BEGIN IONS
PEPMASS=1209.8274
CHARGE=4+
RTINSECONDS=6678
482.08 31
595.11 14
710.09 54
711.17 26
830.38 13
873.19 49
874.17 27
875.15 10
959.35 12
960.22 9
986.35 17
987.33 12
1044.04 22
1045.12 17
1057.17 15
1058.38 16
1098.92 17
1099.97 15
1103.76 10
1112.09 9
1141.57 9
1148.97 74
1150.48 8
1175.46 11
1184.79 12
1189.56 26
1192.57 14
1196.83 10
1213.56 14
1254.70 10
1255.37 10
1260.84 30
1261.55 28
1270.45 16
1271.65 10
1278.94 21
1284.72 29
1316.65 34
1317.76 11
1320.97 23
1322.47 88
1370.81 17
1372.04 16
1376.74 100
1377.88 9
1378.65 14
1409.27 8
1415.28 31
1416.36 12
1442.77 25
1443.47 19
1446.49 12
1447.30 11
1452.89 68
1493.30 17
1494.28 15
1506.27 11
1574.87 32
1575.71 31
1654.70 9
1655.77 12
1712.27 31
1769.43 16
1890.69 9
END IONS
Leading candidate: [+229.1629]-VSDTVVEPYNATLSIHQLVENTDETYC[+57.0215]IDNEALYDIC[+57.0215]FR
Certainty: secure
Modifications: a TMT 6/10/11-plex tag on the N-terminus, carbamidomethylation on C27 and carbamidomethylation on C37
Formula: C208[13C]4H324N51[15N]O73S2
Calculated mass: 4835.2785 Da
Error: +0.4 ppm
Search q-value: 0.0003
Protein: Tubulin beta-3 chain (Tubb3, Q9ERD7)
Residues: 175-213
Observed mass: 4835.280 Da
Order taken from the database: V1-V6, P8-Q17, L18-V19, N21-D23, D29-E31, C37-R39
Peak labels:
482.08 y3
595.11 y4
710.09 y5
711.17 y5+i
830.38 b6
873.19 y6
874.17 y6+i
959.35 b7
960.22 b7+i
986.35 y7
987.33 y7+i
1057.17 y8
1098.92 b18^2 or y17^2
1148.97 b19^2
1213.56 b20^2
1320.97 b22^2 or y21^2
1376.74 y22^2
1378.65 b23^2
1415.28 y11
1416.36 y11+i
1442.77 b24^2
1493.30 b25^2
1574.87 b26^2
1654.70 b27^2
1890.69 y31^2 or b31^2

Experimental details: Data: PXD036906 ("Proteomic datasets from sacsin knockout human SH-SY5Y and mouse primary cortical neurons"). The sample was taken from Mus musculus. The protease here was trypsin. The spectra were recorded with CID fragmentation. Fragments were measured at unit resolution, so match them within 0.5 m/z.